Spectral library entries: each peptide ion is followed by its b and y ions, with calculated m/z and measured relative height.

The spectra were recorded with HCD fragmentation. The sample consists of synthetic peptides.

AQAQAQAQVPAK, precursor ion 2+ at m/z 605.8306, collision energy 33
1011.558   38 <y10>, 940.521   14 <y9>
896.458   2 <b9>, 812.462   44 <y8>
797.390   1 <b8>, 741.425   20 <y7>
669.331   3 <b7>, 613.367   26 <y6>
598.294   9 <b6>, 570.312   1 <y11^2+>
542.330   8 <y5>, 506.283   1 <y10^2+>
470.764   1 <y9^2+>, 470.236   11 <b5>
414.271   19 <y4>, 406.735   1 <y8^2+>
399.199   20 <b4>, 315.203   100 <y3>
271.140   34 <b3>, 218.150   7 <y2>
200.103   100 <b2>, 147.113   10 <y1>

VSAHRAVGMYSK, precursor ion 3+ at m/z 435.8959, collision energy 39
1048.536   3 <y9>, 911.477   6 <y8>
909.472   5 <b9>, 778.432   10 <b8>
755.376   6 <y7>, 721.410   2 <b7>
684.339   3 <y6>, 622.342   13 <b6>
603.806   36 <y11^2+>, 585.270   18 <y5>
560.290   17 <y10^2+>, 528.249   7 <y4>
524.771   21 <y9^2+>, 456.242   7 <y8^2+>
397.208   31 <y3>, 395.204   3 <b4>
389.720   17 <b8^2+>, 311.675   5 <b6^2+>
276.156   4 <b5^2+>, 258.145   16 <b3>
234.145   100 <y2>, 199.108   12 <y3^2+>
187.108   17 <b2>, 147.113   74 <y1>

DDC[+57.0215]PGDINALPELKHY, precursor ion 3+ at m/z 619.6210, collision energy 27
1084.579   3 <y9>, 970.536   3 <y8>
958.357   4 <b9>, 899.499   3 <y7>
887.320   1 <b8>, 813.901   11 <y14^2+>
786.414   38 <y6>, 733.886   100 <y13^2+>
689.362   1 <y5>, 685.359   10 <y12^2+>
660.193   1 <b6>, 656.848   2 <y11^2+>
599.335   4 <y10^2+>, 560.319   3 <y4>
542.793   2 <y9^2+>, 450.253   1 <y7^2+>
393.711   12 <y6^2+>, 391.092   26 <b3>
319.140   12 <y2>, 231.061   13 <b2>
182.081   11 <y1>

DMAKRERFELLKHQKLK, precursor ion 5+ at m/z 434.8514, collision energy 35
759.417   7 <b12^2+>, 695.369   7 <b11^2+>
653.409   21 <y5>, 642.395   6 <y10^2+>
638.827   14 <b10^2+>, 618.379   6 <y14^3+>
582.285   13 <b9^2+>, 575.681   5 <y13^3+>
447.798   4 <y7^2+>, 391.256   6 <y6^2+>
388.526   3 <b9^3+>, 388.292   19 <y3>
336.562   1 <y8^3+>, 327.208   80 <y5^2+>
260.197   32 <y2>, 258.679   4 <y4^2+>
247.075   12 <b2>, 147.113   100 <y1>

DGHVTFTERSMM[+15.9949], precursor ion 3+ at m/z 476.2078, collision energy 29
917.386   4 <y7>, 770.317   73 <y6>
758.347   6 <b7>, 669.269   96 <y5>
657.299   36 <b6>, 631.285   20 <b11^2+>
565.765   99 <b10^2+>, 540.227   49 <y4>
522.249   40 <b9^2+>, 510.231   87 <b5>
459.196   4 <y7^2+>, 409.183   59 <b4>
385.662   21 <y6^2+>, 384.126   4 <y3>
379.677   12 <b7^2+>, 329.153   5 <b6^2+>
310.115   84 <b3>, 297.094   10 <y2>
255.619   6 <b5^2+>, 173.056   4 <b2>
166.053   100 <y1>

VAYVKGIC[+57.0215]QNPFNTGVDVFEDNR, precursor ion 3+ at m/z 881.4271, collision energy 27
1509.697   20 <y13>, 1377.698   8 <b12>
1265.576   61 <y11>, 1151.533   49 <y10>
1133.577   67 <b10>, 1105.518   9 <y19^2+>
1050.485   84 <y9>, 1019.534   19 <b9>
993.464   29 <y8>, 894.395   100 <y7>
891.476   16 <b8>, 876.403   19 <y15^2+>
825.409   7 <b15^2+>, 812.374   15 <y14^2+>
796.898   23 <b14^2+>, 779.368   33 <y6>
755.352   46 <y13^2+>, 731.445   25 <b7>
680.300   63 <y5>, 618.361   7 <b6>
567.292   41 <b10^2+>, 561.340   11 <b5>
533.231   22 <y4>, 433.245   22 <b4>
404.189   12 <y3>, 334.176   44 <b3>
289.162   47 <y2>, 175.119   9 <y1>
171.113   21 <b2>

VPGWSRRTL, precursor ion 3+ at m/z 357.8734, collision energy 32
875.485   1 <y7>, 632.384   1 <y5>
486.772   95 <y8^2+>, 438.246   100 <y7^2+>
409.735   7 <y6^2+>, 389.251   4 <y3>
316.696   2 <y5^2+>, 233.150   2 <y2>
197.128   1 <b2>, 132.102   5 <y1>

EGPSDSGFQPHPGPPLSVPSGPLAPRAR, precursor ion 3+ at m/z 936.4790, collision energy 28
1786.839   1 <b18>, 1417.827   1 <y14>
1311.183   1 <y26^2+>, 1293.549   1 <b13>
1262.656   5 <y25^2+>, 1236.528   1 <b12>
1219.140   5 <y24^2+>, 1207.691   1 <y12>
1161.627   11 <y23^2+>, 1139.475   9 <b11>
1118.111   7 <y22^2+>, 1089.600   4 <y21^2+>
1021.590   13 <y10>, 1016.066   5 <y20^2+>
952.037   46 <y19^2+>, 905.364   4 <b9>
903.510   6 <y18^2+>, 844.389   1 <b17^2+>
837.505   1 <y8>, 834.981   100 <y17^2+>
800.873   1 <b16^2+>, 786.454   9 <y16^2+>
780.484   2 <y7>, 777.305   2 <b8>
757.944   15 <y15^2+>, 709.417   3 <y14^2+>
660.891   1 <y13^2+>, 630.237   1 <b7>
604.349   3 <y12^2+>, 573.215   1 <b6>
570.347   1 <y5>, 560.833   5 <y11^2+>
511.299   44 <y10^2+>, 499.310   4 <y4>
486.183   2 <b5>, 462.772   2 <y9^2+>
419.256   3 <y8^2+>, 390.746   3 <y7^2+>
285.677   1 <y5^2+>, 284.124   1 <b3>
250.159   2 <y4^2+>, 246.156   1 <y2>
187.071   2 <b2>, 175.119   5 <y1>

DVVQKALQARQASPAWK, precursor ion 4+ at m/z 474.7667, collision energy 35
791.944   8 <y14^2+>, 727.915   75 <y13^2+>
663.867   62 <y12^2+>, 654.873   14 <b12^2+>
641.362   17 <b6>, 628.349   27 <y11^2+>
619.354   5 <b11^2+>, 594.344   9 <y16^3+>
571.807   23 <y10^2+>, 570.325   5 <b5>
561.321   52 <y15^3+>, 528.299   10 <y14^3+>
507.778   18 <y9^2+>, 501.282   26 <y4>
498.279   4 <b14^3+>, 485.612   13 <y13^3+>
413.239   3 <b11^3+>, 404.229   5 <y3>
333.192   32 <y2>, 330.179   3 <y6^2+>
315.175   3 <y8^3+>, 314.171   4 <b3>
251.145   8 <y4^2+>, 215.103   48 <b2>
147.113   100 <y1>

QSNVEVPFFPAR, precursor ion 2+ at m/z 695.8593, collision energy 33
1262.653   5 <y11>, 1175.621   12 <y10>
1061.578   9 <y9>, 962.509   36 <y8>
833.467   26 <y7>, 734.398   100 <y6>
657.320   2 <b6>, 637.346   4 <y5>
558.252   4 <b5>, 490.277   5 <y4>
429.209   4 <b4>, 417.237   1 <y7^2+>
367.703   4 <y6^2+>, 343.209   13 <y3>
330.141   8 <b3>, 216.098   9 <b2>
175.119   6 <y1>

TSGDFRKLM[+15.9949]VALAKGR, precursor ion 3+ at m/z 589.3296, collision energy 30
832.967   48 <y15^2+>, 792.400   20 <b7>
789.451   100 <y14^2+>, 767.924   8 <b14^2+>
760.940   8 <y13^2+>, 714.462   33 <y7>
703.427   64 <y12^2+>, 668.358   18 <b12^2+>
615.394   75 <y6>, 611.816   32 <b11^2+>
576.298   17 <b10^2+>, 544.357   84 <y5>
526.763   19 <b9^2+>, 487.794   6 <y9^2+>
453.246   11 <b8^2+>, 431.272   58 <y4>
361.135   11 <b4>, 360.235   18 <y3>
308.200   8 <y6^2+>, 232.140   9 <y2>
189.087   61 <b2>, 175.119   59 <y1>

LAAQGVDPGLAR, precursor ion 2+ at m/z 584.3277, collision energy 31
1054.564   4 <y11>, 983.527   14 <y10>
912.490   14 <y9>, 809.415   1 <b9>
784.431   69 <y8>, 727.410   10 <y7>
655.341   3 <b7>, 628.341   29 <y6>
540.314   2 <b6>, 527.786   2 <y11^2+>
513.314   100 <y5>, 492.267   8 <y10^2+>
456.749   9 <y9^2+>, 441.246   3 <b5>
416.262   2 <y4>, 384.224   8 <b4>
359.240   1 <y3>, 314.674   1 <y6^2+>
256.166   13 <b3>, 246.156   5 <y2>
185.128   41 <b2>, 175.119   7 <y1>

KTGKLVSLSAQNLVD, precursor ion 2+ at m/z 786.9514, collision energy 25
1444.801   1 <y14>, 1343.753   1 <y13>
1227.706   5 <b12>, 1113.663   7 <b11>
1045.552   1 <y10>, 985.604   5 <b10>
946.484   4 <y9>, 914.567   5 <b9>
859.452   1 <y8>, 827.535   14 <b8>
746.368   3 <y7>, 722.904   1 <y14^2+>
720.433   83 <b14^2+>, 714.451   4 <b7>
670.898   100 <b13^2+>, 659.336   2 <y6>
627.419   23 <b6>, 614.356   46 <b12^2+>
588.299   2 <y5>, 557.335   6 <b11^2+>
528.350   6 <b5>, 460.240   3 <y4>
415.266   5 <b4>, 346.197   2 <y3>
287.171   1 <b3>, 233.113   13 <y2>
230.150   2 <b2>, 134.045   1 <y1>

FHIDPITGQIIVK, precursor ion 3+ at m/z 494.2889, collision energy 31
1122.594   1 <b10>, 1009.510   4 <b9>
758.477   100 <y7>, 723.382   18 <b6>
657.429   37 <y6>, 610.298   68 <b5>
600.408   7 <y5>, 513.246   61 <b4>
472.349   12 <y4>, 412.719   3 <b7^2+>
398.219   11 <b3>, 379.742   5 <y7^2+>
362.195   1 <b6^2+>, 359.265   13 <y3>
305.653   4 <b5^2+>, 285.135   26 <b2>
246.181   12 <y2>, 147.113   13 <y1>